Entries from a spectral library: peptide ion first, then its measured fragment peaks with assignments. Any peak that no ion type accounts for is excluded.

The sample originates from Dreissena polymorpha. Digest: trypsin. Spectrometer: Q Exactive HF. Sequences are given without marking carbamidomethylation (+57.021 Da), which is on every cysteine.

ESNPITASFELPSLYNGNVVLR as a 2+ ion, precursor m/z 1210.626
175.119	4	y1
183.150	10	int(PI-28)
211.144	4	int(PI)
288.204	3	y2
294.182	9	int(PIT-18)
312.193	8	int(PIT)
313.114	6	b3-18
325.189	1	int(NPI)
331.125	5	b3
383.230	3	int(PITA)
387.272	5	y3
410.169	3	b4-18
411.154	4	b4-17
428.179	4	b4
470.261	1	int(PITAS)
478.233	1	int(SLYN)
513.268	3	a5
523.252	4	b5-18
541.263	1	b5
624.300	4	b6-18
642.306	1	b6
657.406	4	y6
695.342	4	b7-18
696.327	1	b7-17
771.449	4	y7
934.512	12	y8
1047.600	3	y9
1134.623	4	y10
1214.658	5	y11-17
1231.680	100	y11
1344.766	26	y12
1455.796	1	y13-18
1473.804	19	y13
1620.878	18	y14
1707.909	33	y15
1778.947	20	y16
1862.983	1	y17-17
1880.004	19	y17
Chance of being right: 0.99

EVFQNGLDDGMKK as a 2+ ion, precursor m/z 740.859
102.055	3	a1
120.081	100	imm(F)
129.102	41	y1-18
130.086	9	y1-17
147.113	12	y1
201.123	74	a2
211.108	9	b2-18
229.118	42	b2
243.107	3	int(QN)
257.197	3	y2-18
275.208	15	y2
276.134	35	int(FQ)
288.082	2	int(DDG)
358.175	9	b3-18
375.203	2	int(VFQ)
406.248	2	y3
463.270	32	y4
544.267	2	y10-18^2
544.755	13	y10-17^2
560.290	2	y5-18
578.295	19	y5
601.262	2	b5-17
626.805	9	y11^2
657.298	3	b6-18
658.285	2	b6-17
675.307	2	b6
693.322	15	y6
732.340	2	prec-17^2
806.403	4	y7
863.431	33	y8
959.456	3	y9-18
960.442	22	y9-17
977.472	48	y9
1087.520	6	y10-18
1088.505	20	y10-17
1105.521	8	y10
1235.571	2	y11-17
1252.590	18	y11
Chance of being right: 0.99

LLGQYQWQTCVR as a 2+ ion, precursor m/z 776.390
133.043	8	imm(C(cam))
136.076	43	imm(Y)
159.091	12	imm(W)
171.113	9	int(LG)
175.118	55	y1
186.088	38	int(GQ)
199.181	65	a2
227.174	50	b2
292.128	10	int(QY)
299.172	12	int(LGQ)
349.150	10	int(GQY)
434.222	13	y3
535.265	38	y4
646.297	13	y5-17
663.323	35	y5
849.406	100	y6
977.468	59	y7
1140.521	61	y8
1325.614	57	y10
Chance of being right: 0.99

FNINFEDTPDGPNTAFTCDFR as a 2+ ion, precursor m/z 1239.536
175.119	20	y1
228.134	17	int(NI)
234.123	4	a2
245.092	12	b2-17
262.118	68	b2
322.187	56	y2
375.206	11	b3
391.161	4	int(NFE)
437.216	5	y3
472.221	11	b4-17
489.245	12	b4
506.188	5	int(NFED)
597.239	6	y4
619.282	4	b5-17
636.313	6	b5
698.286	21	y5
845.360	24	y6
916.401	15	y7
1017.442	11	y8
1228.544	19	y10
1285.561	90	y11
1400.597	6	y12
1480.626	5	y13-17
1497.644	100	y13
1598.696	25	y14
1696.688	5	y15-17
1713.723	10	y15
1842.779	21	y16
Chance of being right: 0.99

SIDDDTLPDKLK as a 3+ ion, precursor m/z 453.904
129.102	29	y1-18
130.086	9	y1-17
147.113	12	y1
173.128	100	a2
183.113	2	b2-18
201.124	15	b2
203.066	10	int(DD-28)
213.088	3	int(PD)
231.062	16	int(DD)
244.129	3	int(DK)
260.197	3	y2
300.690	4	y5^2
341.182	15	int(PDK)
346.087	9	int(DDD)
388.291	8	y3
447.135	11	int(DDDT)
503.318	3	y4
600.371	41	y5
814.501	3	y7
Chance of being right: 0.99